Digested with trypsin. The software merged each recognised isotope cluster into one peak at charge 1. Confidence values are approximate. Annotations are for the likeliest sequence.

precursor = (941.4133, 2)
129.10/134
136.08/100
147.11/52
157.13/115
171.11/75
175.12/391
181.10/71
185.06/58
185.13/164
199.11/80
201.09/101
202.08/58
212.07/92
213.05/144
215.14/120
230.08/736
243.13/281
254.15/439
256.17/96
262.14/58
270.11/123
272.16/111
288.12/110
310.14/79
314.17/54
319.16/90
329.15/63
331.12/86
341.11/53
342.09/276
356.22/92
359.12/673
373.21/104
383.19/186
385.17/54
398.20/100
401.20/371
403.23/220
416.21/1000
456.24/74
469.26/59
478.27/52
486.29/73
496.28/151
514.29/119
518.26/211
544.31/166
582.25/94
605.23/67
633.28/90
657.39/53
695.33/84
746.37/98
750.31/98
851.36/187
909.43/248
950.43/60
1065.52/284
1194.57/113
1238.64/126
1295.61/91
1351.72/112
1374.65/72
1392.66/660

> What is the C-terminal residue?
The residue is arginine (R).

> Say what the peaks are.
175.12 y1; 403.23 y3; 518.26 y4; 633.28 y5; 746.37 y6; 909.43 y7; 1065.52 y9; 1194.57 y10; 1295.61 y11; 1392.66 y12; 230.08 b2; 359.12 b3; 1374.65 y12-18; 212.07 b2-18; 213.05 b2-17; 341.11 b3-18; 342.09 b3-17; 202.08 a2; 331.12 a3; 171.11 internal-PT-28; 181.10 internal-PT-18; 199.11 internal-PT; 270.11 internal-TEG-18; 288.12 internal-TEG; 385.17 internal-PTEG; 136.08 immonium Y

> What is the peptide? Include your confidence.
{"DNEMPTEGVYLDDLDR": "high"}

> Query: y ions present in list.
y1, y3, y4, y5, y6, y7, y9, y10, y11 and y12.

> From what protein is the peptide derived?
phosphatidate phosphatase (LOC118271232, A0A9R0DXL6, Spodoptera frugiperda), residues 426 to 441 (shared; other genes: 1).

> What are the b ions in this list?
b2 and b3.

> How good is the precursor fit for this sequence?
theoretical_mz=941.4122; error=+1.2 ppm.